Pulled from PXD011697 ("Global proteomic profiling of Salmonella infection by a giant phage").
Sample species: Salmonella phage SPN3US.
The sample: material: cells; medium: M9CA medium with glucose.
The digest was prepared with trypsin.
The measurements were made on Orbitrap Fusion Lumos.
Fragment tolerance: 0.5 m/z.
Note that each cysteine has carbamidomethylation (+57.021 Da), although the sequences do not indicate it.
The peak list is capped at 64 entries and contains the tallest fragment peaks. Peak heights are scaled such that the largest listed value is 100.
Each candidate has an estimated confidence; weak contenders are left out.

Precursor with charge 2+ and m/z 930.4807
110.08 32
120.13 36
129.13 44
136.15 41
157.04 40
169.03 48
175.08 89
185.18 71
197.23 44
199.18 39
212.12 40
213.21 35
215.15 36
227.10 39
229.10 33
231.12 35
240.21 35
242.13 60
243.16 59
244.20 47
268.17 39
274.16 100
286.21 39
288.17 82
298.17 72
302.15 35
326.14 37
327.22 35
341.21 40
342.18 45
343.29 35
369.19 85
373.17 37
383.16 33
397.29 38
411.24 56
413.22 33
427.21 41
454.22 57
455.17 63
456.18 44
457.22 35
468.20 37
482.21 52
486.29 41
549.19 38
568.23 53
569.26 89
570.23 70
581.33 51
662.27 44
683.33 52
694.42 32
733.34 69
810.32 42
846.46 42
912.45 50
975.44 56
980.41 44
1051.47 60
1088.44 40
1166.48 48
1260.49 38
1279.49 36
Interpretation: APAEIVLDAGIGETFNSR
How sure: 0.99
Mods: none
Calculated monoisotopic mass: 1858.9425 Da
Mass error: +2.3 ppm
Intensity explained: 25%
Bonds covered: 10 of 17
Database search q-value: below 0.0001
Stretches of unproven order: A1-P2, G10-I11, G12-S17
Ion assignments: {"175.08": "y1+", "810.32": "y7+", "980.41": "y9+", "1051.47": "y10+", "1166.48": "y11+", "1279.49": "y12+", "846.46": "y16++", "169.03": "b2+", "240.21": "b3+", "369.19": "b4+", "482.21": "b5+", "581.33": "b6+", "694.42": "b7+", "157.04": "y1-H2O+", "212.12": "a3+", "120.13": "imm F"}